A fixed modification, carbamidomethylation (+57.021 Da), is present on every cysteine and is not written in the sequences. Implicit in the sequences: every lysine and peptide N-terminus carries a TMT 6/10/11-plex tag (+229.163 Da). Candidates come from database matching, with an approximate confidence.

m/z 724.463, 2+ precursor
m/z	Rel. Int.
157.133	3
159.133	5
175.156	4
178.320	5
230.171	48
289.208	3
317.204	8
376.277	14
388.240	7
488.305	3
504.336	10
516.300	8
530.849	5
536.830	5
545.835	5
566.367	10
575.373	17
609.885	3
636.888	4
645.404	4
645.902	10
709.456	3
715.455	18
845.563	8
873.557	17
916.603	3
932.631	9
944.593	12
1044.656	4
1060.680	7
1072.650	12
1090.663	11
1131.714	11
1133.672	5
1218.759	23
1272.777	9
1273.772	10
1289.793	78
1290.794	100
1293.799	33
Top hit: SAQKAQK
Match probability: 0.99
Mods: only the fixed ones
Elemental formula: C55[13C]12H117N14[15N]3O17
Share of listed intensity explained: 40%
Backbone bonds with an ion: 6 of 6
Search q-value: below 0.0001
Labelled peaks:
whole tag: 230.171
a1: 289.208
b1: 317.204
y1: 376.277
b2: 388.240
a3: 488.305
y2: 504.336
b3: 516.300
y5(2+): 530.849
b6(2+): 536.830
y6(2+): 566.367
y3: 575.373
precursor-H2O(2+): 715.455
a4: 845.563
b4: 873.557
a5: 916.603
y4: 932.631
b5: 944.593
a6: 1044.656
b6: 1072.650

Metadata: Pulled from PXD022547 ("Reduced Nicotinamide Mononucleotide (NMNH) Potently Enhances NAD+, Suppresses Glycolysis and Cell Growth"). Taxonomy: Homo sapiens. Sample conditions: material: cultured cells. The digest was prepared with trypsin. For these measurements the instrument was Orbitrap Fusion Lumos and fragmentation was done by HCD.